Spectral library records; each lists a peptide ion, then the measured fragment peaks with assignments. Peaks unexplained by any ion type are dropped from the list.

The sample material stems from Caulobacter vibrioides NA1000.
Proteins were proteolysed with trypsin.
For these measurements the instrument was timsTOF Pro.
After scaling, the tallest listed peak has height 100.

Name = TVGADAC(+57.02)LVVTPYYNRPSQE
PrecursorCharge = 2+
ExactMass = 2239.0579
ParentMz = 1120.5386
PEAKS
- 426.197, 2 (b5-H2O)
- 444.204, 7 (b5)
- 444.226, 3 (int. AC(+57.02)LV)
- 460.207, 2 (y4)
- 497.227, 5 (b6-H2O)
- 619.267, 3 (y10-NH3^2)
- 657.268, 6 (b7-H2O)
- 675.268, 5 (b7)
- 869.425, 5 (b9-H2O)
- 887.432, 2 (b9)
- 893.414, 3 (y7)
- 939.473, 3 (b17^2)
- 986.497, 4 (b10)
- 1020.481, 5 (y18^2)
- 1047.004, 4 (b19^2)
- 1087.560, 2 (b11)
- 1112.024, 7 (prec-NH3^2)
- 1153.529, 28 (y9)
- 1254.569, 9 (y10)
- 1255.582, 11 (y10 M+1)
- 1353.640, 2 (y11)
- 1354.637, 3 (y11 M+1)
- 2240.056, 100 (prec)
//
Probability: 99%

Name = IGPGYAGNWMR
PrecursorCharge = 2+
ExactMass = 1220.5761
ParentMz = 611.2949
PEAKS
- 446.198, 2 (int. PGYAG)
- 477.712, 2 (y8^2)
- 554.752, 24 (y10^2)
- 663.297, 23 (y5)
- 734.336, 34 (y6)
- 897.395, 15 (y7)
- 954.419, 26 (y8)
- 1051.475, 100 (y9)
- 1108.488, 6 (y10)
- 1221.576, 12 (prec)
//
Probability: 99%

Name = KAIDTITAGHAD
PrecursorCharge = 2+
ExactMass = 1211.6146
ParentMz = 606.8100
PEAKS
- 342.137, 1 (y3)
- 399.157, 3 (y4)
- 431.210, 1 (int. DTIT)
- 470.196, 4 (y5)
- 504.775, 12 (b10^2)
- 540.294, 4 (b11^2)
- 571.245, 5 (y6)
- 597.809, 4 (prec-H2O^2)
- 598.304, 4 (prec-NH3^2)
- 684.333, 3 (y7)
- 743.430, 1 (b7)
- 785.386, 2 (y8)
- 853.479, 1 (b9-H2O)
- 871.494, 3 (b9)
- 900.414, 5 (y9)
- 1013.477, 2 (y10)
- 1212.619, 100 (prec)
//
Probability: 99%